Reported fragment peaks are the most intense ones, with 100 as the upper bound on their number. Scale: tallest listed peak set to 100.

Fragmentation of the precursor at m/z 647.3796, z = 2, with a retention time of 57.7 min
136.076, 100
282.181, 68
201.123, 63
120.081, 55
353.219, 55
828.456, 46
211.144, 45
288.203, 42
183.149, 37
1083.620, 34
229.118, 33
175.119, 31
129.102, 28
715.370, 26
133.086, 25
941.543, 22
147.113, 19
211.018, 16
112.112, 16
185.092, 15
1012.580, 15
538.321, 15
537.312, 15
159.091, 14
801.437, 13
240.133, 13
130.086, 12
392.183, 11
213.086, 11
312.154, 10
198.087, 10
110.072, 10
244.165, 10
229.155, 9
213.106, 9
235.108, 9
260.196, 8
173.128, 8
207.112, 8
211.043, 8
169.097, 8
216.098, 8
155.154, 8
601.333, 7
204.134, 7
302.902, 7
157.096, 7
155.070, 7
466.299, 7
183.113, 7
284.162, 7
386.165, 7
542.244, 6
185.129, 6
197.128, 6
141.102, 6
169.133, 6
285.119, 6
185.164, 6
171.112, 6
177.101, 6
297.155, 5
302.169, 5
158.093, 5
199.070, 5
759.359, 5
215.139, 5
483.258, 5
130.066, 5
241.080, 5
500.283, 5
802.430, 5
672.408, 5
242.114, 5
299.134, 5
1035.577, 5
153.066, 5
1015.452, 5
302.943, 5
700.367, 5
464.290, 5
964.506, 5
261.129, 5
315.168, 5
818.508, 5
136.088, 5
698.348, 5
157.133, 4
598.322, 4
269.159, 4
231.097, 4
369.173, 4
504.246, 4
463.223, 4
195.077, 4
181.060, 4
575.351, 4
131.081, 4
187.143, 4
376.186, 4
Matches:
1. (+26)-IAAAILNTPDLR | 85%
2. something else | 15%
PTMs: an acetaldehyde adduct on the N-terminus
Theoretical neutral mass: 1292.7452 Da
Taxon: Homo sapiens
Precursor neutral mass: 1292.745 Da
Residues the ladder does not order: I1-A2, P9-D10
Explained peaks:
112.11 a1
158.09 y1-17
175.12 y1
183.15 a2
211.14 b2
282.18 b3
288.20 y2
353.22 b4
466.30 b5
483.26 y4-17
500.28 y4
601.33 y5
698.35 y6-17
715.37 y6
828.46 y7
941.54 y8
1012.58 y9
1083.62 y10

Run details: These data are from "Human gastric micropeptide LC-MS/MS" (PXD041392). Species sampled: Homo sapiens. The sample: extract: 3-10 kDa ultrafiltration fraction. Peptides were produced with trypsin as the protease. Which instrument and fragmentation? Orbitrap Fusion Lumos and HCD.